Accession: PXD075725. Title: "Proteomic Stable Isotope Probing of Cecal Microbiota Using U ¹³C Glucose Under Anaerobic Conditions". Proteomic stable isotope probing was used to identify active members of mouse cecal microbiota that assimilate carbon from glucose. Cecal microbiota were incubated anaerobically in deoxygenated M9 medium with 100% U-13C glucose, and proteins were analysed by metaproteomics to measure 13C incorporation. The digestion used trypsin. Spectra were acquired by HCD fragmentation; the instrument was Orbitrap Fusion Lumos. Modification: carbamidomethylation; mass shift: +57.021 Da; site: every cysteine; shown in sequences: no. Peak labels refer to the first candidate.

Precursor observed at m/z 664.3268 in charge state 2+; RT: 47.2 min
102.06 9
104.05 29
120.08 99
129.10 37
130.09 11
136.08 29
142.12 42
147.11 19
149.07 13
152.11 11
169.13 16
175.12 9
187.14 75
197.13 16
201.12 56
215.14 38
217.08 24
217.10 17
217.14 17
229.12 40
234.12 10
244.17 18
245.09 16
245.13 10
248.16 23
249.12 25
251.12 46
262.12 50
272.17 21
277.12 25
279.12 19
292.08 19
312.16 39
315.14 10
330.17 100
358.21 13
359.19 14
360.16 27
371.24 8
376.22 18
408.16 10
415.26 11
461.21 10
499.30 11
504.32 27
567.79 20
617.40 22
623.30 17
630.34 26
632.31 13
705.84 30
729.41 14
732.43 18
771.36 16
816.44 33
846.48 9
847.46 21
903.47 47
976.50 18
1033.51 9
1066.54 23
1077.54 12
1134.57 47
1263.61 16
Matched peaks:
ion	m/z
F immonium	120.08
b2	262.12
y8	903.47
y7	816.44
Y immonium	136.08
M immonium	104.05
y5	630.34
y9	1066.54
y2	272.17
b2-NH3	245.09
y6	729.41
y4	499.30
b3-NH3	408.16
a2	234.12
y1	175.12
y3	371.24
Assignment: FNYSSVMQVPR, probability 99%
Theoretical neutral mass: 1326.6391 Da; Precursor error: -0.0 ppm; Matched intensity: 27%; Specificity: one end was not made by the enzyme